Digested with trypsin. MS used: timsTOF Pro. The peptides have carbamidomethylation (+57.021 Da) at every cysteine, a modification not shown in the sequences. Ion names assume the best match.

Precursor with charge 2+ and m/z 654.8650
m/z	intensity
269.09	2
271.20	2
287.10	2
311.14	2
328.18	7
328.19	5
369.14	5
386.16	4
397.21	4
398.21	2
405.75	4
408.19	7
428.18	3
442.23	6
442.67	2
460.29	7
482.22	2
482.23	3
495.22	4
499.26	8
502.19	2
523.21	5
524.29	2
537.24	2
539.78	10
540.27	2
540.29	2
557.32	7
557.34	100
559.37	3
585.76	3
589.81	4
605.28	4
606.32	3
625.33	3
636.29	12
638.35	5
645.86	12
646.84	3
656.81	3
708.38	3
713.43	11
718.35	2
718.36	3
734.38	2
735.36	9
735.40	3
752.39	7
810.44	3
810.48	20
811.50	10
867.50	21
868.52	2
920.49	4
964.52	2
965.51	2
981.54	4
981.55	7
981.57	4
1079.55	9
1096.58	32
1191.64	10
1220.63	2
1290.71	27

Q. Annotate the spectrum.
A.
mz,ion
557.34,y5
1096.58,y11
867.50,y9
810.48,y8
645.86,p-18^2
636.29,b7-17
713.43,y7
539.78,y11-18^2
1191.64,y12-18
735.36,b8-17
1079.55,y11-17
499.26,b5
981.55,y10
752.39,b8
460.29,y4
442.23,b4
328.19,b3
405.75,y8^2
920.49,b10
734.38,b8-18
482.22,b5-17
964.52,y10-17
540.27,y11-17^2
287.10,int DNG

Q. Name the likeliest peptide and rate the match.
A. VIDNGPGVPATLR
Reliability: 99%

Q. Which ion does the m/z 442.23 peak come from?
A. m/z 442.23 is due to b4, that is, the first 4 residues (VIDN), charge 1+.